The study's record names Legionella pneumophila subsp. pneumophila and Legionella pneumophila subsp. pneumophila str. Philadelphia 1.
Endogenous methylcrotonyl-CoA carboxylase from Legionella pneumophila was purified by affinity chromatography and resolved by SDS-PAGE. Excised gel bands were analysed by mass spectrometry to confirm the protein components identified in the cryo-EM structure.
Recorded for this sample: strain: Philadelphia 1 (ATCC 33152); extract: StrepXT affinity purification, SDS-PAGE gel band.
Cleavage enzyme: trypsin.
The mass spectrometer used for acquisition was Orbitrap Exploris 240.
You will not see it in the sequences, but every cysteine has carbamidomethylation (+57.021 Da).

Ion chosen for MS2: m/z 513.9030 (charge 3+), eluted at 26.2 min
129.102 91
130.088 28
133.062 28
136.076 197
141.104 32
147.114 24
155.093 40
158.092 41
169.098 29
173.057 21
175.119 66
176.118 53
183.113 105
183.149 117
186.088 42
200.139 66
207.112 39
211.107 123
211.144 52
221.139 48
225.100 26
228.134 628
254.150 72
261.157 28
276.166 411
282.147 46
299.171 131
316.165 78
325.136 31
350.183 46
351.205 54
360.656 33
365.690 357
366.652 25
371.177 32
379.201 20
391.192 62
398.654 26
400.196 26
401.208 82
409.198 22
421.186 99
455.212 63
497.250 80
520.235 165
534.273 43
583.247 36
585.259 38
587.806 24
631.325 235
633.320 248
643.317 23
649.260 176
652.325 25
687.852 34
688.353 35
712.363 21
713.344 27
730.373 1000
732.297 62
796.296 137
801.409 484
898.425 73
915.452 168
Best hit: M[+15.9949]RTEDM[+15.9949]LPICNK
How sure: 0.90
Calculated mass: 1538.6891 Da
Mass error: -1.3 ppm
Bonds covered: 7 of 11
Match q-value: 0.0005
From protein: Oxaloacetate decarboxylase alpha subunit (lpg0466, Q5ZYA6)
Residues the ladder does not order: M1-D5
Fragment assignments: 147.114 = y1, 261.157 = y2, 421.186 = y3, 534.273 = y4, 631.325 = y5, 316.165 = y5²⁺, 649.260 = b5, 325.136 = b5²⁺, 796.296 = b6, 398.654 = b6²⁺, 129.102 = y1-H2O, 130.088 = y1-NH3, 732.297 = b6-CH4SO